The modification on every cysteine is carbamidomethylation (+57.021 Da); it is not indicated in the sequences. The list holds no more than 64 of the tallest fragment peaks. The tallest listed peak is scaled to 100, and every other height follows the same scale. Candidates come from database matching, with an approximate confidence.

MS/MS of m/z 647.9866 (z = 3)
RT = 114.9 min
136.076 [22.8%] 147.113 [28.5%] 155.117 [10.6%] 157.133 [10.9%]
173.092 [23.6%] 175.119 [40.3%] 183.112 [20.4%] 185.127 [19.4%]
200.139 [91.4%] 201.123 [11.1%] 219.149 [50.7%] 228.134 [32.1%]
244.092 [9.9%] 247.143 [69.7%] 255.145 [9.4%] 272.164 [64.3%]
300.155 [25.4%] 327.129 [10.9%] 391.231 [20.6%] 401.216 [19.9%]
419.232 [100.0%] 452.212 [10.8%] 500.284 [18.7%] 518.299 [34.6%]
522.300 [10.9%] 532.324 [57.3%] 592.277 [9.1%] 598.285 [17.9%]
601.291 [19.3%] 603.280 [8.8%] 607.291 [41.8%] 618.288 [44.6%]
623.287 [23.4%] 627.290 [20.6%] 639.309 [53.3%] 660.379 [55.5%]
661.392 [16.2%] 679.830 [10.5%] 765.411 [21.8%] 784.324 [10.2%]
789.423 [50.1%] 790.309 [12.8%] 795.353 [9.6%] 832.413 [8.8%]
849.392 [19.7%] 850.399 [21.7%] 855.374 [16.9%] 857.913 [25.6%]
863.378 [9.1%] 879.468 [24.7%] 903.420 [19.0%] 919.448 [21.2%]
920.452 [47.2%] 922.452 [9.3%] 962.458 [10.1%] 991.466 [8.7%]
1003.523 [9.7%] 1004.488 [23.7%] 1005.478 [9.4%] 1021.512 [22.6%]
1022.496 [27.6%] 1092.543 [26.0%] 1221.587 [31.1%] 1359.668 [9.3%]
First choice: NLNELHEATMEQLFPR [99%]
Elemental formula: C84H132N24O27S; Calculated monoisotopic mass: 1940.9414 Da; Precursor error: -1.8 ppm; Share of listed intensity explained: 46%; Bond coverage: 11 of 15; Protein's organism: Homo sapiens; Order taken from the database: N1-L2, N3-L5, F14-P15
Fragment assignments:
173.092 → internal-AT
175.119 → y1
200.139 → a2
228.134 → b2
244.092 → internal-NE
255.145 → y2-NH3
419.232 → y3
452.212 → b8-H2O++
532.324 → y4
660.379 → y5
679.830 → y11++
789.423 → y6
849.392 → y14-NH3++
850.399 → b7
857.913 → y14++
903.420 → b8-H2O
920.452 → y7
1004.488 → b9-H2O
1005.478 → b9-NH3
1021.512 → y8
1022.496 → b9
1092.543 → y9
1221.587 → y10

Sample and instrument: Origin (species): Homo sapiens. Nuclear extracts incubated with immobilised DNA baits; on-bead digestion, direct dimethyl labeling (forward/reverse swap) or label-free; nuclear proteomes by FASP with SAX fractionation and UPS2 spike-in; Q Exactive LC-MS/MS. Experimental condition: strain: K562; treatment: none (nuclear proteome); extract: nuclear extract, FASP digest; method: label-free, SAX fractionation; fraction: SAX pH 4. The fragmentation method was HCD.